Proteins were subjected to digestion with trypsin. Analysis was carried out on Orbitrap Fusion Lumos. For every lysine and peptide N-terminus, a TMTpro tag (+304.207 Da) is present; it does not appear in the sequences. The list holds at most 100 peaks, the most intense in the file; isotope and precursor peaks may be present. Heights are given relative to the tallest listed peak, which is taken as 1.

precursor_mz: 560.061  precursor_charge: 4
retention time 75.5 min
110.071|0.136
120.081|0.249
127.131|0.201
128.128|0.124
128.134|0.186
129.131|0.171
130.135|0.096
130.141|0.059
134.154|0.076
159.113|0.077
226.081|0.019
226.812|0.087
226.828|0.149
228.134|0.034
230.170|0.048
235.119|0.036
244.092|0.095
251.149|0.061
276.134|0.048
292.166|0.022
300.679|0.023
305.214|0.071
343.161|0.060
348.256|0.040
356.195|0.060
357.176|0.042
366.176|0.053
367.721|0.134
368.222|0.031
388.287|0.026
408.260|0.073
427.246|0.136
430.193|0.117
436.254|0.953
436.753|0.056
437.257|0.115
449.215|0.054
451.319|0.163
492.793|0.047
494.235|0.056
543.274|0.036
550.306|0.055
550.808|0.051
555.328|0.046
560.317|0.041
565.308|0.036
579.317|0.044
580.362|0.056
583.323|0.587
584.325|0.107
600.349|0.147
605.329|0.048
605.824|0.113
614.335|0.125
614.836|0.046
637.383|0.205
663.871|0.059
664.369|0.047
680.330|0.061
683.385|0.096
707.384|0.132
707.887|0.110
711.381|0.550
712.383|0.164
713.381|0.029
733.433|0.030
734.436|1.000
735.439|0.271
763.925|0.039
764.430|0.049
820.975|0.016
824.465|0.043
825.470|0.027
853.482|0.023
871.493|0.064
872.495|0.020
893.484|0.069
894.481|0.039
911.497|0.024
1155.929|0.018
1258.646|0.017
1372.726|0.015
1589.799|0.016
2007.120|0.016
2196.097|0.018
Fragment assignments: 451.319 is y1+ +K; 580.362 is y2+ +E; 637.383 is y3+ +G; 734.436 is y4+ +P; 367.721 is y4++; 871.493 is y5+ +H; 492.793 is y6++ +I; 550.306 is y7++ +D; 614.335 is y8++ +Q; 663.871 is y9++ +V; 707.384 is y10++ +S; 763.925 is y11++ +L; 436.254 is b1+ +M; 583.323 is b2+ +F; 711.381 is b3+ +Q; 824.465 is b4+ +L; 911.497 is b5+ +S; 853.482 is y5-H2O+; 427.246 is y5-H2O++; 605.329 is y8-H2O++; 605.824 is y8-NH3++; 565.308 is b2-H2O+; 893.484 is b5-H2O+; 408.260 is a1+; 555.328 is a2+; 683.385 is a3+; 228.134 is internal VQ; 235.119 is internal HP; 244.092 is internal QD; 251.149 is internal IH; 276.134 is internal FQ; 343.161 is internal VQD; 357.176 is internal QDI; 366.176 is internal DIH; 430.193 is internal SVQD; 494.235 is internal QDIH; 110.071 is H immonium; 120.081 is F immonium; 305.214 is tag ion; 127.131 is tag reporter; 128.128 is tag reporter; 128.134 is tag reporter; 129.131 is tag reporter; 130.135 is tag reporter; 130.141 is tag reporter; 134.154 is tag reporter; 368.222 is y4++ 13C; 437.257 is b1+ 13C; 550.808 is y7++ 13C; 584.325 is b2+ 13C; 614.836 is y8++ 13C; 664.369 is y9++ 13C; 707.887 is y10++ 13C; 712.383 is b3+ 13C; 713.381 is b3+ 13C2; 735.439 is y4+ 13C; 764.430 is y11++ 13C; 825.470 is b4+ 13C; 872.495 is y5+ 13C; 894.481 is b5-H2O+ 13C
Interpretation: MFQLSVQDIHPGEK
Assignment confidence: 99%
Chemical formula: C88[13C]14H163N21[15N]4O28S
Theoretical neutral mass: 2236.2171 Da
Bonds covered: 13 of 13
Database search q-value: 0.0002